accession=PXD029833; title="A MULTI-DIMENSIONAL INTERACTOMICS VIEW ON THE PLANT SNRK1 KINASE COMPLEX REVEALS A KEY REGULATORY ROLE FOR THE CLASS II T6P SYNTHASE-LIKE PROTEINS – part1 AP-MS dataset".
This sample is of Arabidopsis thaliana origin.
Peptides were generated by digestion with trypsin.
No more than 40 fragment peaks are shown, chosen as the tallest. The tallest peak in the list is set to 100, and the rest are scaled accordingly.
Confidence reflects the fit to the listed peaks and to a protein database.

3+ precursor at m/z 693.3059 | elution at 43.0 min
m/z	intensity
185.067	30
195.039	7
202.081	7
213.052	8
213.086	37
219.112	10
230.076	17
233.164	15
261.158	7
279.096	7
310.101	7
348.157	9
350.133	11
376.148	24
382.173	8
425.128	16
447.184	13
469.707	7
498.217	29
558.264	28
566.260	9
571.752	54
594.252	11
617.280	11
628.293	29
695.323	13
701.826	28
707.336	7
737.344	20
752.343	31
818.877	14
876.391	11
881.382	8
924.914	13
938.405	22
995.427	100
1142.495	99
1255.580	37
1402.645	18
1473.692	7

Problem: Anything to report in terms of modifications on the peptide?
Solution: Nope.

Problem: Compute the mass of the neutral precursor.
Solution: The value is 2076.896 Da, the product of (m/z − 1.00728) and 3.

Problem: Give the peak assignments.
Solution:
  558.264 y4
  695.323 y5
  752.343 y6
  881.382 y7
  938.405 y8
  469.707 y8++
  995.427 y9
  498.217 y9++
  1142.495 y10
  571.752 y10++
  1255.580 y11
  628.293 y11++
  1402.645 y12
  701.826 y12++
  1473.692 y13
  737.344 y13++
  818.877 y14++
  876.391 y15++
  924.914 y16++
  230.076 b2
  213.052 b2-NH3
  310.101 b3-NH3
  425.128 b4-NH3
  202.081 a2
  213.086 internal PD
  219.112 internal AF
  233.164 internal FL-CO
  261.158 internal FL
  279.096 internal DY
  350.133 internal DYA
  376.148 internal PDY
  382.173 internal YAF
  447.184 internal PDYA
  594.252 internal PDYAF
  707.336 internal PDYAFL

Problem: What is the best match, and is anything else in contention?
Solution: DNPDYAFLFGGEGHGYYR
Reliability: very strong, 99%

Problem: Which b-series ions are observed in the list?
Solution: b2.

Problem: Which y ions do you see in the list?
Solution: y4, y5, y6, y7, y8, y9, y10, y11, y12, y13, y14, y15 and y16.